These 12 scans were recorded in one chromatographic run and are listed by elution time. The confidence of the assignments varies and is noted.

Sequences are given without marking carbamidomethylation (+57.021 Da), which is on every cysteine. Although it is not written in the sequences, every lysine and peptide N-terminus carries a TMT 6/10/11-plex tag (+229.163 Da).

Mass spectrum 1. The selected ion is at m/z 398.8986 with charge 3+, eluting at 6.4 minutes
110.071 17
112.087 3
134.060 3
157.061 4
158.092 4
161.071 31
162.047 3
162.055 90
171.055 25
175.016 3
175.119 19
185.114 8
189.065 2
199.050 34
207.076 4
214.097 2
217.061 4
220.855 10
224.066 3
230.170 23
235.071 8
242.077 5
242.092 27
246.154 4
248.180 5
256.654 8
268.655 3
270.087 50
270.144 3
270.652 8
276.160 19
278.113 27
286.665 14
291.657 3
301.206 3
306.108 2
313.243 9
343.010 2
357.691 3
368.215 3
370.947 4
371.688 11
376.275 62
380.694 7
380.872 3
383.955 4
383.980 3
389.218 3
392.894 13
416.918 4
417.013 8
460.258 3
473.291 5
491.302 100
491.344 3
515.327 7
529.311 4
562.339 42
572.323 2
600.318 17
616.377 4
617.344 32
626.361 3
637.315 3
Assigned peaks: -
Best candidate: no confident match

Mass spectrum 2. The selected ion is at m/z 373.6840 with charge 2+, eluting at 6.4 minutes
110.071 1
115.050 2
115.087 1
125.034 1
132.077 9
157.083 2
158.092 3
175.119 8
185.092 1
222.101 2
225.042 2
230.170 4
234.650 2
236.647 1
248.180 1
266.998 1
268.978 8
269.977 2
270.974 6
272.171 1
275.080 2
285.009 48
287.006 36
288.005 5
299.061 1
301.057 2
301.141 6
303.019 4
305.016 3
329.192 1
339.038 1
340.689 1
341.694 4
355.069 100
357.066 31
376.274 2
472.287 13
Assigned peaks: -
Best candidate: not identified

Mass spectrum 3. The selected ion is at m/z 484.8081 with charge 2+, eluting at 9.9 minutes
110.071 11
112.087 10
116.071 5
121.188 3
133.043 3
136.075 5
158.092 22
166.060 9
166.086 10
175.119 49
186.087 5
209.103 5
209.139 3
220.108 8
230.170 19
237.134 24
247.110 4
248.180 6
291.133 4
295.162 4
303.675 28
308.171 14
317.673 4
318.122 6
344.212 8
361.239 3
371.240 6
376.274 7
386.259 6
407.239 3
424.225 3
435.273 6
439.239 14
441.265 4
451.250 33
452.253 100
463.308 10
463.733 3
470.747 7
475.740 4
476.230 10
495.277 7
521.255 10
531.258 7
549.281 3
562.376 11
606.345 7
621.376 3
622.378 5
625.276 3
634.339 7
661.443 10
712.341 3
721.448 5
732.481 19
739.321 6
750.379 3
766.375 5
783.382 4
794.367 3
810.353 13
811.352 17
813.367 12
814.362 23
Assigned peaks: -
Best candidate: no reliable match

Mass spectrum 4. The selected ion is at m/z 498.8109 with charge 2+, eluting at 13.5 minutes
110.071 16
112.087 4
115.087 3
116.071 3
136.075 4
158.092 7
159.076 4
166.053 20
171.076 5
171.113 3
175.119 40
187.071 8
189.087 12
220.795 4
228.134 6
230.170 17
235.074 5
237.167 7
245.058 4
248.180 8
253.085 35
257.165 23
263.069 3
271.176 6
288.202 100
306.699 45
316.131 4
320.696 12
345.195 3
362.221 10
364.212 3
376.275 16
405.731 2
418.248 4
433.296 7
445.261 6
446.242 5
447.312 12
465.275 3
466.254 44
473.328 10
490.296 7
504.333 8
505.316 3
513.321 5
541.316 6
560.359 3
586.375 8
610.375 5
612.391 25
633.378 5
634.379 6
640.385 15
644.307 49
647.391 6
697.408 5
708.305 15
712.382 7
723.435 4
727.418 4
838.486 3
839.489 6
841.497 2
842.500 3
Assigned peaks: 175.119 -> y_1 +R; 586.375 -> b_4; 723.435 -> b_5 +H; 362.221 -> b_5(2+); 158.092 -> y_1-NH3; 257.165 -> y_2-NH3; 490.296 -> precursor-NH3(2+); 110.071 -> H immonium; 112.087 -> R-NH3 immonium; 230.170 -> whole tag
Best candidate: SGVIHVR [0.35]

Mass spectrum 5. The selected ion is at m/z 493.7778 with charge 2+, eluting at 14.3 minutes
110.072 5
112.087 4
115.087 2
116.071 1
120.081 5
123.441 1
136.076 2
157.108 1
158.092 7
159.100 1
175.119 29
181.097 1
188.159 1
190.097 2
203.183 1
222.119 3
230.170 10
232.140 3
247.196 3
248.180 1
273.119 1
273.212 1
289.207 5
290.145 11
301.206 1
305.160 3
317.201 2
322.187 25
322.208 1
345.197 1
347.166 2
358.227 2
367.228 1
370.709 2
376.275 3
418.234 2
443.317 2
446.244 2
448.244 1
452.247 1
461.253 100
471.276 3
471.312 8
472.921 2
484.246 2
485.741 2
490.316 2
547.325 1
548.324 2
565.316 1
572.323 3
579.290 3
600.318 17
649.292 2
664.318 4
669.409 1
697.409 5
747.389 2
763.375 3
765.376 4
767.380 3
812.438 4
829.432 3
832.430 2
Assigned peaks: 175.119 -> y_1 +R; 290.145 -> y_2 +D; 301.206 -> b_1 +A; 358.227 -> b_2 +G; 471.312 -> b_3 +L; 697.409 -> b_5 +PE; 812.438 -> b_6 +D; 157.108 -> y_1-H2O; 158.092 -> y_1-NH3; 273.119 -> y_2-NH3; 273.212 -> a_1; 443.317 -> a_3; 669.409 -> a_5; 112.087 -> R-NH3 immonium; 230.170 -> whole tag
Best candidate: AGLPEDR [0.45]

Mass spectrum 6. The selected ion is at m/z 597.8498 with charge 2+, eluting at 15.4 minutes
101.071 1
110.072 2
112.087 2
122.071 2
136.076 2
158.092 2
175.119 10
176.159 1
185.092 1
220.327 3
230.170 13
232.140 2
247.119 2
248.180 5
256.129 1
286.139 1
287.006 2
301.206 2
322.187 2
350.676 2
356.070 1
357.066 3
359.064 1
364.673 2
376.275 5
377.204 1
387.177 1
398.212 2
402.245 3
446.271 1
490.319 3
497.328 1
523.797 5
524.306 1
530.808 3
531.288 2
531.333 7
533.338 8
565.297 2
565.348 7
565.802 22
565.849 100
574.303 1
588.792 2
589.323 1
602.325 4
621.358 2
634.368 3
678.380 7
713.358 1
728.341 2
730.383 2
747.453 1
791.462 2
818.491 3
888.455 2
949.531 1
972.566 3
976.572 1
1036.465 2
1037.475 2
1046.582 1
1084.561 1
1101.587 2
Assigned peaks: 376.275 -> y_1 +K; 490.319 -> y_2 +N; 747.453 -> y_5 +GSL; 818.491 -> y_6 +A; 377.204 -> b_1 +M[Oxidation]; 565.849 -> precursor-CH4SO(2+); 230.170 -> whole tag
Best candidate: M[Oxidation]AGSLNK [0.65]

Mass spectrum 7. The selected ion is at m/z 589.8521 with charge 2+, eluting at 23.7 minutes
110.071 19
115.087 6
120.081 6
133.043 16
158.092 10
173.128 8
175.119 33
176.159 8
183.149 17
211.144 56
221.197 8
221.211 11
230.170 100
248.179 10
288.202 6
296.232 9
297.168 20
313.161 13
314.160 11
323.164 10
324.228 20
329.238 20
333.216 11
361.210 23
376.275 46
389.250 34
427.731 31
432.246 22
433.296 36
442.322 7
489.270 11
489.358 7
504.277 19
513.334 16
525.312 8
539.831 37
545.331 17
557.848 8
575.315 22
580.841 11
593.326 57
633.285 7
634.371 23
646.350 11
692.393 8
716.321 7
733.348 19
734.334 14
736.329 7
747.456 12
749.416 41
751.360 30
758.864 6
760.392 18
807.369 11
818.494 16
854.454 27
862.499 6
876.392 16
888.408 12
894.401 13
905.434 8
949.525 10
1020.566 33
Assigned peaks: 376.275 -> y_1 +K; 747.456 -> y_5; 818.494 -> y_6 +A; 361.210 -> b_1 +M; 432.246 -> b_2 +A; 489.270 -> b_3 +G; 333.216 -> a_1; 580.841 -> precursor-H2O(2+); 230.170 -> whole tag
Best candidate: MAGSLNK [0.50]

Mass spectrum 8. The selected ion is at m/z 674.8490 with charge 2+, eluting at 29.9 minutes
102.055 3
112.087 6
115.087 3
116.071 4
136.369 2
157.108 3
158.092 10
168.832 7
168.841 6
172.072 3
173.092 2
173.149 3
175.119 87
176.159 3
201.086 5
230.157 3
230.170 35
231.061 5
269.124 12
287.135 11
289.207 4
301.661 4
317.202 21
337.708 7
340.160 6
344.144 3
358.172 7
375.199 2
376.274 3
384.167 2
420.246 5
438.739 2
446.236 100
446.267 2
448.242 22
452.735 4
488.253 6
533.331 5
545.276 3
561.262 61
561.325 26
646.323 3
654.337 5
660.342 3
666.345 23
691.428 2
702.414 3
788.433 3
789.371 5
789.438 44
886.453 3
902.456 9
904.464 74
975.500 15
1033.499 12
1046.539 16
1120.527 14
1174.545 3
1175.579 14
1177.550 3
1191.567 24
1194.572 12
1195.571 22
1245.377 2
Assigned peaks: -
Best candidate: none found
Seems to contain ions of: SMLLDDAAER [z=2] - 175.119 -> y_1; 375.199 -> y_3; 446.236 -> y_4; 448.242 -> b_2; 561.262 -> y_5; 561.325 -> b_3; 789.371 -> y_7; 789.438 -> b_5; 902.456 -> y_8; 904.464 -> b_6; 975.500 -> b_7; 1033.499 -> y_9; 1046.539 -> b_8; 1175.579 -> b_9

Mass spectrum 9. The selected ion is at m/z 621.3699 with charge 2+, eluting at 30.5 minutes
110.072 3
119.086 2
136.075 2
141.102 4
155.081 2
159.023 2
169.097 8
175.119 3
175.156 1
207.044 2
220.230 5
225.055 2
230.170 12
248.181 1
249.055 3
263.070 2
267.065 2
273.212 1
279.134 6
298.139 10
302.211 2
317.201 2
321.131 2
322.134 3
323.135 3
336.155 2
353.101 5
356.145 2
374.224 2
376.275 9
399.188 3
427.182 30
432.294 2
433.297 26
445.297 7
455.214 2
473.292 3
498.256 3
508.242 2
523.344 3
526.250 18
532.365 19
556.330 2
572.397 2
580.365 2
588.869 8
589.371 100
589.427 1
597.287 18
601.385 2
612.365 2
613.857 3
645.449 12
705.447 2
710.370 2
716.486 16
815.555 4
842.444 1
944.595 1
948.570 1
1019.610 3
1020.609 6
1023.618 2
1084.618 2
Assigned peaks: 376.275 -> y_1 +K; 523.344 -> y_2 +F; 317.201 -> b_1 +S; 374.224 -> b_2 +G; 473.292 -> b_3 +V; 705.447 -> y_4-CH4SO; 556.330 -> b_4-CH4SO; 445.297 -> a_3; 589.371 -> precursor-CH4SO(2+); 612.365 -> precursor-H2O(2+); 230.170 -> whole tag
Best candidate: SGVM[Oxidation]VFK [0.60]

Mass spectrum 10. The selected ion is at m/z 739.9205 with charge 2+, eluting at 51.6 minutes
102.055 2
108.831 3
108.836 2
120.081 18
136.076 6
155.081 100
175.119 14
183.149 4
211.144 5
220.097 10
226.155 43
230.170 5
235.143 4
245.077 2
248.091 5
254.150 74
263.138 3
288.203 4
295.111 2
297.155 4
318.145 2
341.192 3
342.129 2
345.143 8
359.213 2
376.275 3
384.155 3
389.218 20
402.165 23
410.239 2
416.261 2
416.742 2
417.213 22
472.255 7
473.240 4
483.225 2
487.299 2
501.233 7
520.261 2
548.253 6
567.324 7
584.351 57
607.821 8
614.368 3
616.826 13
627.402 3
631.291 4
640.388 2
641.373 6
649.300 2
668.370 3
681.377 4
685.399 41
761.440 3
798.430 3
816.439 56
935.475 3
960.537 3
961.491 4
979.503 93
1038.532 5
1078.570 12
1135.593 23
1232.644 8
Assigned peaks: -
Best candidate: unknown

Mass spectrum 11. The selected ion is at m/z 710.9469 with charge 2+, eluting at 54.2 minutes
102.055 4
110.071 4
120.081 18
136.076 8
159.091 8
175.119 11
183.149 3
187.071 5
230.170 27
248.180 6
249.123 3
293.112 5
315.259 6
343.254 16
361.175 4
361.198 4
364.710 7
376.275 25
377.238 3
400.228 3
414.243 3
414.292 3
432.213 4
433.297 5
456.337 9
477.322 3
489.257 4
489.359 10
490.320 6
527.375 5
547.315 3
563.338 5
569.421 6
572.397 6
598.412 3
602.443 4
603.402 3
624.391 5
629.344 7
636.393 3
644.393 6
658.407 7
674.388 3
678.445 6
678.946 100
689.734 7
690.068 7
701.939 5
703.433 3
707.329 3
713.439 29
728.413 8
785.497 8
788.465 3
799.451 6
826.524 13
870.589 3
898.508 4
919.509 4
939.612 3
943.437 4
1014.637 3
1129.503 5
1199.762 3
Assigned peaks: -
Best candidate: no reliable match

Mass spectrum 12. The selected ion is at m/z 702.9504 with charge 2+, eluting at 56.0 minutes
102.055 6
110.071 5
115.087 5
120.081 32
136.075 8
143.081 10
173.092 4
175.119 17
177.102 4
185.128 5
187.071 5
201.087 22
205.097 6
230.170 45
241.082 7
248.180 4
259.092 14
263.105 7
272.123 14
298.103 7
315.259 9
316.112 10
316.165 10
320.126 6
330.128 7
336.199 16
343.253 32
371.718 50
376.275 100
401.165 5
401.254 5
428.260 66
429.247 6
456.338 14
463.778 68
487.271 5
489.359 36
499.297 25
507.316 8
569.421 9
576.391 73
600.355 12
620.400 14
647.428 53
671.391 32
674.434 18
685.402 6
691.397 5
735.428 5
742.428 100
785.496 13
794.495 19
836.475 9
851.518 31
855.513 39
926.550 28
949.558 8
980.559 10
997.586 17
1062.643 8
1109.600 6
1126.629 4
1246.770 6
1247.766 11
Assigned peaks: 376.275 -> y_1 +K; 836.475 -> y_5; 949.558 -> y_6 +L; 1062.643 -> y_7 +L; 343.253 -> b_1 +L; 456.338 -> b_2 +L; 569.421 -> b_3 +L; 315.259 -> a_1; 102.055 -> E immonium; 230.170 -> whole tag
Best candidate: LLLLAEM[Oxidation]K [0.45]

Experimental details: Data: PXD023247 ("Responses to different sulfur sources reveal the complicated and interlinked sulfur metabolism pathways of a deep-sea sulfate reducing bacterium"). Species of origin: Oceanidesulfovibrio marinus. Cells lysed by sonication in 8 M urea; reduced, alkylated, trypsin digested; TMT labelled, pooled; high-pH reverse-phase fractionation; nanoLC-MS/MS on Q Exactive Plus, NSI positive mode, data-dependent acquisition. Experimental condition: run type: fraction series; strain: CS1; material: cells. Peptides were produced with trypsin as the protease. Fragmentation was carried out by HCD, with Q Exactive Plus as the instrument.